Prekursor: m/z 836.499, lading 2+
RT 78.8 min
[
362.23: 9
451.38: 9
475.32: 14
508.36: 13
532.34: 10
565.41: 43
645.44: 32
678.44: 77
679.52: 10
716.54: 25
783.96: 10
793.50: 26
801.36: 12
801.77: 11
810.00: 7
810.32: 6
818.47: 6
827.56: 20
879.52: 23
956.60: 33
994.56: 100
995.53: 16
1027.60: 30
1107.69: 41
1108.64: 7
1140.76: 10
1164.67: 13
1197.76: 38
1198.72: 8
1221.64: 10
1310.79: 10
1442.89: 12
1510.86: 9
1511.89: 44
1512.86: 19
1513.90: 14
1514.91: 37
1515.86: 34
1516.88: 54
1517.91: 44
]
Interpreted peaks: y1 at 451.38 | y2 at 508.36 | y3 at 565.41 | y4 at 678.44 | y5 at 793.50 | y6 at 956.60 | y7 at 1027.60 | y8 at 1140.76 | y9 at 1197.76 | y10 at 1310.79 | b1 at 362.23 | b2 at 475.32 | b3 at 532.34 | b4 at 645.44 | b5 at 716.54 | b6 at 879.52 | b7 at 994.56 | b8 at 1107.69 | b9 at 1164.67 | b10 at 1221.64 | precursor-H2O^2 at 827.56 | y4 isotope at 679.52 | b7 isotope at 995.53 | b8 isotope at 1108.64 | y9 isotope at 1198.72
Call: [TMTpro]-GIGLAYDIGGK[TMTpro], confident
Modifications: a TMTpro tag on the N-terminus and a TMTpro tag on K11 | Formula: C64[13C]14H128N14[15N]4O21 | Calculated monoisotopic mass: 1670.9853 Da | Matched intensity: 66% | Backbone bonds with an ion: 10 of 10 | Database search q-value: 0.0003 | Neutral mass: 1670.983 Da

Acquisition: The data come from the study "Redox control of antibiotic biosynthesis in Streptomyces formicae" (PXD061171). Species: Streptomyces formicae. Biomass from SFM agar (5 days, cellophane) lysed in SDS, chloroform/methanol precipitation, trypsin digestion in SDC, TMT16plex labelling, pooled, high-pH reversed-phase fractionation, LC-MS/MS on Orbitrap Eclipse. The sample: material: whole-cell biomass; medium: SFM agar; time: 5 days growth. Peptides were generated by digestion with trypsin. Acquired on Orbitrap Eclipse with CID. Low-resolution MS/MS; allow 0.5 m/z on fragment masses.